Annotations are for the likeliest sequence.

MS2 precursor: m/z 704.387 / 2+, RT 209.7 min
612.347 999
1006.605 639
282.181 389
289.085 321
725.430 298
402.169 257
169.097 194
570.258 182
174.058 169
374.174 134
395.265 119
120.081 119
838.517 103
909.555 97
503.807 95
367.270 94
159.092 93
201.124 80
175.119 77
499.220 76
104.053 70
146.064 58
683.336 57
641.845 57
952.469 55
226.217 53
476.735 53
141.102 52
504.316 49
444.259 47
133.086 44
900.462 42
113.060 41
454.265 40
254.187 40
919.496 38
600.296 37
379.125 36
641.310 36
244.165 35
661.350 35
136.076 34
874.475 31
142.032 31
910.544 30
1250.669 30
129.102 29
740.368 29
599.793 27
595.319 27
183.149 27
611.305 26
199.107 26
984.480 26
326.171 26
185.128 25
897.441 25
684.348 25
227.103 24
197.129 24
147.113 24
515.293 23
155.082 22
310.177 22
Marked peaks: 104.053 = Imm-M, 141.102 = internal-PA-CO, 146.064 = a1, 169.097 = internal-PA, 174.058 = b1, 175.119 = y1, 185.128 = internal-AL, 199.107 = internal-PT, 282.181 = internal-LPA, 289.085 = b2, 326.171 = internal-DLP, 374.174 = a3, 395.265 = internal-LPAL, 402.169 = b3, 444.259 = y4, 499.220 = b4, 503.807 = y10 2+, 515.293 = y5, 570.258 = b5, 595.319 = y6-NH3, 612.347 = y6, 683.336 = b6, 725.430 = y7, 838.517 = y8, 909.555 = y9, 1006.605 = y10
Sequence: (ac)-MDLPALLPAPTAR
Confidence: 0.99
Elemental formula: C63H106N16O18S; Monoisotopic mass: 1406.7592 Da; Matched intensity: 74%; Protein match: Zinc finger protein ZXDC (ZXDC, Q2QGD7); Residues: 1-13; Taxon: Homo sapiens

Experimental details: The sample derives from Homo sapiens. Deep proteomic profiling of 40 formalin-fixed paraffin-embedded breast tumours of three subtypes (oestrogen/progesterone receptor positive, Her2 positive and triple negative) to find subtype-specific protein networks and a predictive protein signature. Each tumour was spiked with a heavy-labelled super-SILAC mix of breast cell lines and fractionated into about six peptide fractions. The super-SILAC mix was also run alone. Conditions of this sample: material: breast tumour tissue (FFPE) spiked with super-SILAC mix. Proteins were digested with trypsin. Acquired with HCD fragmentation.